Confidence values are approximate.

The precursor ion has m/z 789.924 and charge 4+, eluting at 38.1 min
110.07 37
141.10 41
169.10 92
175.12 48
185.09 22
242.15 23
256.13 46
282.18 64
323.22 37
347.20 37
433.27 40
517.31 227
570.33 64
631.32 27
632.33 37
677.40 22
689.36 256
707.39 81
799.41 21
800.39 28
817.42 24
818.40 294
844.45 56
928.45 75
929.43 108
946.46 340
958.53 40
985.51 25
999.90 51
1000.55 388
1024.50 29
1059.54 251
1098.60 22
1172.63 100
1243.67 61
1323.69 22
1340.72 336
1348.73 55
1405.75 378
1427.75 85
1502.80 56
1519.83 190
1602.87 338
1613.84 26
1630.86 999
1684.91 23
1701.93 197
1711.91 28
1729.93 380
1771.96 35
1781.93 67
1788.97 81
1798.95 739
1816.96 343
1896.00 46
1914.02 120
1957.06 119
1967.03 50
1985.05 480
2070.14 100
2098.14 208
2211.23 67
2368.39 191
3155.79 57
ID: (+304.21)-QHHHRPPPGGPQVSPALLQEGN(+0.98)GLTAR [99%]
Molecular formula: C131[13C]7H219N43[15N]2O40
Monoisotopic mass: 3155.6662 Da
Matched intensity: 90%
Cleavages seen: 21 of 26
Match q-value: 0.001
Peak annotations: 175.12 y1, 347.20 y3, 517.31 y5, 632.33 y6, 689.36 y7, 818.40 y8, 946.46 y9, 1059.54 y10, 1172.63 y11, 1243.67 y12, 1340.72 y13, 1427.75 y14, 433.27 b1, 570.33 b2, 707.39 b3, 844.45 b4, 1000.55 b5, 1348.73 b9, 1405.75 b10, 1502.80 b11, 1630.86 b12, 1729.93 b13, 1816.96 b14, 1914.02 b15, 1985.05 b16, 2098.14 b17, 2211.23 b18, 800.39 y8-H2O, 928.45 y9-H2O, 929.43 y9-NH3, 1323.69 y13-NH3, 1613.84 b12-NH3, 1711.91 b13-H2O, 1798.95 b14-H2O, 1896.00 b15-H2O, 1967.03 b16-H2O, 1602.87 a12, 1701.93 a13, 1788.97 a14, 1957.06 a16, 2070.14 a17, 141.10 internal PA-CO, 169.10 internal PA, 185.09 internal SP, 242.15 internal LQ, 256.13 internal SPA, 282.18 internal PAL, 110.07 immonium H

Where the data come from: Taxonomy: Rattus norvegicus. Recorded for this sample: material: hippocampus; time: young adult (8 weeks old at start); tmt mix: ethanol gavage and water gavage rats; fraction: 20. Protease: trypsin. Spectra were acquired on Q Exactive HF.